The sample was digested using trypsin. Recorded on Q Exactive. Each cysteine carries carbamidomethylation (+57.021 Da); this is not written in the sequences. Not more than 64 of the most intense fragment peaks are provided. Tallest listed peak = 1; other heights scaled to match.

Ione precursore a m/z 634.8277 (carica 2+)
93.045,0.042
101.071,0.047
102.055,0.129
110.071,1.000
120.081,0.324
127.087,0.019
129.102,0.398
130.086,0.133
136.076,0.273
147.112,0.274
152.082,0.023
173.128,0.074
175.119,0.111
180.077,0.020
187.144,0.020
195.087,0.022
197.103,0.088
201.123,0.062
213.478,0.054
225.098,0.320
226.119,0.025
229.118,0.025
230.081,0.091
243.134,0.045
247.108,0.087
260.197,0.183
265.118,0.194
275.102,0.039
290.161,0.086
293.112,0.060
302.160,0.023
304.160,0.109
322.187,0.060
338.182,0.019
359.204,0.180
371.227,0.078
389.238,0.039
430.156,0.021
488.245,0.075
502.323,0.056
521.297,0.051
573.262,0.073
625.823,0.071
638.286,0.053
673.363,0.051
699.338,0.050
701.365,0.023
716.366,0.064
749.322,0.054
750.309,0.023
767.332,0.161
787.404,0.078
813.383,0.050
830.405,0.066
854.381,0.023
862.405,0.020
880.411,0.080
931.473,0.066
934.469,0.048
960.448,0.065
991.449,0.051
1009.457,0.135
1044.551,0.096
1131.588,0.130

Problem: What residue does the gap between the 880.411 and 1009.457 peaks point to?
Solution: Taking the difference yields 129.046, in agreement with glutamate (E), residue mass 129.043.

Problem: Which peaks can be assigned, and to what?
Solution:
imm E 102.055
imm H 110.071
y1-H2O 129.102
y1-NH3 130.086
y1 147.112
SL-CO internal 173.128
a2 197.103
SL internal 201.123
b2 225.098
EI internal 243.134
y2 260.197
b3 338.182
y3-H2O 371.227
y3 389.238
GNEE internal 430.156
y4 502.323
prec-H2O^2 625.823
b6 638.286
b7-H2O 749.322
b7-NH3 750.309
b7 767.332
b8-H2O 862.405
b8 880.411
y8 931.473
b9-H2O 991.449
b9 1009.457
y9 1044.551
y10 1131.588

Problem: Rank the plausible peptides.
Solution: HSLGNEEIEIK - 99%

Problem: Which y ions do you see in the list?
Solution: y1, y2, y3, y4, y8, y9 and y10.

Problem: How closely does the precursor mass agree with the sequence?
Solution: Error 0.0 ppm vs. calculated m/z 634.8277.